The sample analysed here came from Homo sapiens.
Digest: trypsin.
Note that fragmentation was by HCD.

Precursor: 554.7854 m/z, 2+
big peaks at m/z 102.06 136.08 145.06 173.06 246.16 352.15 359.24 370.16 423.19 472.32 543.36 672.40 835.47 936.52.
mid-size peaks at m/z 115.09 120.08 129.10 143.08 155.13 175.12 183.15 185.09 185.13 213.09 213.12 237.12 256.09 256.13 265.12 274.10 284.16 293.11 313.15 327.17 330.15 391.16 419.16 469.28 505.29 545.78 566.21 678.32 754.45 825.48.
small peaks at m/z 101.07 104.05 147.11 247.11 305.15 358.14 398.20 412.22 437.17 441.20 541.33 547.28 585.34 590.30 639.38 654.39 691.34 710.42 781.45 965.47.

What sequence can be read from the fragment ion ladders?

The precursor, m/z 554.7854 with charge state 2+, has neutral mass 1107.556 Da.

Beginning at water plus a proton (19.018), read the y ions from the C-terminus:
y1 175.12: +156.10 = R
y2 246.16: +71.04 = A
y3 359.24: +113.08 = L/I
y4 472.32: +113.08 = L/I
y5 543.36: +71.04 = A
y6 672.40: +129.04 = E
y7 835.47: +163.07 = Y
y8 936.52: +101.05 = T
End of the y ladder to MH+: 172.04 = tentatively D + G, order unknown

The b ladder begins at 1.007 (a proton) and is read from the N-terminus:
b ion 173.06: +172.05 = tentatively D + G, order unknown
b ion 274.10: +101.04 = T
b ion 437.17: +163.07 = Y
b ion 566.21: +129.04 = E

So far the sequence reads <gap 172.05>TYEALLAR, with masses in place of the unread parts. Each L may be isoleucine.

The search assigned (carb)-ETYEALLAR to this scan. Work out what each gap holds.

- (carb)-E: calculated 172.048, observed 172.05
The peptide's calculated mass is 1107.556 Da.

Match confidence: confident
Matched peaks: 102.06 [imm(E)]; 136.08 [imm(Y)]; 145.06 [a1]; 173.06 [b1]; 175.12 [y1]; 185.13 [internal-AL]; 237.12 [internal-TY-28]; 246.16 [y2]; 247.11 [internal-TY-18]; 256.09 [b2-18]; 265.12 [internal-TY]; 274.10 [b2]; 293.11 [internal-YE]; 359.24 [y3]; 419.16 [b3-18]; 437.17 [b3]; 472.32 [y4]; 543.36 [y5]; 545.78 [prec-18^2+]; 566.21 [b4]; 654.39 [y6-18]; 672.40 [y6]; 835.47 [y7]; 936.52 [y8]